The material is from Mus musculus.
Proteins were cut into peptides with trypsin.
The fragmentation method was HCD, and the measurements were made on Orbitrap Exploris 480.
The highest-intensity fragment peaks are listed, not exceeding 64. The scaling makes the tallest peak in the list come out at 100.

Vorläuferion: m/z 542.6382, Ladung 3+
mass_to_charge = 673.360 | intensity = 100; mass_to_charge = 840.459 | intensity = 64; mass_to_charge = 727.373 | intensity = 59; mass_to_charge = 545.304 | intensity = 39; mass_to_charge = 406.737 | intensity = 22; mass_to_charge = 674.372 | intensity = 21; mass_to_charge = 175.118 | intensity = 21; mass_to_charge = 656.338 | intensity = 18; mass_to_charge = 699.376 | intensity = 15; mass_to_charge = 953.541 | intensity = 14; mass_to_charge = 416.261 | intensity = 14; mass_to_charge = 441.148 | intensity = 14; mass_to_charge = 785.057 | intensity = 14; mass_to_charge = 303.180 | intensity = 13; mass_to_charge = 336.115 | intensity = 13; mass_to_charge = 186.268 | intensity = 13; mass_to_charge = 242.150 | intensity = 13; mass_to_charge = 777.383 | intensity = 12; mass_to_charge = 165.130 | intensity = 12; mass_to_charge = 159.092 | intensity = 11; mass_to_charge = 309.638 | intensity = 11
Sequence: LQRAEELIQEIQR
Estimated probability: 99%
Error: +1.9 ppm
Intensity explained: 72%
Cleavages seen: 8 of 12
From protein: Rab GTPase-binding effector protein 2 (Rabep2, Q91WG2)
Location: 157-169
Residues the ladder does not order: L1-Q2, R3-E6
Matched peaks: 673.36: y5, 840.46: b7, 727.37: b6, 545.30: y4, 175.12: y1, 656.34: y5-NH3, 699.38: a6, 953.54: b8, 416.26: y3, 303.18: y2, 242.15: b2